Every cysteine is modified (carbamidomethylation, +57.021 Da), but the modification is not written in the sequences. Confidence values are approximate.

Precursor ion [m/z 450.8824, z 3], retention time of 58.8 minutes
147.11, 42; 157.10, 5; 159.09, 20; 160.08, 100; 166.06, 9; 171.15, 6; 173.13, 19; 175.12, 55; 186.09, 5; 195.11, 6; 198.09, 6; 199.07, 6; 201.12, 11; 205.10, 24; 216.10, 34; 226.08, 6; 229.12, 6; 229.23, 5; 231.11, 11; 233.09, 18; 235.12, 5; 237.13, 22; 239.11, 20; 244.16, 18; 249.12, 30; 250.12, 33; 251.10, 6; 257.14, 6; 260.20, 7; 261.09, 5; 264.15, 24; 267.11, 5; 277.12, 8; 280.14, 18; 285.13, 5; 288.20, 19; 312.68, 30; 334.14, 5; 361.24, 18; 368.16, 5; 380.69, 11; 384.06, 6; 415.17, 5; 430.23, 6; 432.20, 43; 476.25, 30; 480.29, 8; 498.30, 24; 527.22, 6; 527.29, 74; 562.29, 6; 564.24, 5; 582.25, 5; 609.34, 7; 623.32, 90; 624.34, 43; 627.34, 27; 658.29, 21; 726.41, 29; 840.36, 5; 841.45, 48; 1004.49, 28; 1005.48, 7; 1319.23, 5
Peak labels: 147.11 (y1) | 260.20 (y2) | 361.24 (y3) | 498.30 (y4) | 627.34 (y5) | 726.41 (y6) | 841.45 (y7) | 1004.49 (y8) | 233.09 (b2) | 480.29 (y4-H2O) | 609.34 (y5-H2O) | 205.10 (a2)
Candidate: MTNYDVEHTIK, very high
Formula: C58H91N15O20S
Share of listed intensity explained: 23%
Bonds covered: 9 of 10
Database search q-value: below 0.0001
Source protein: Annexin A6 (ANXA6, P08133)
Observed mass: 1349.625 Da
Residues the ladder does not order: M1-T2

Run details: Sample: Homo sapiens. Sample details: material: primary meningeal cells; extract: tryptic digest, total proteome. Enzyme: trypsin. Data were collected on Q Exactive HF.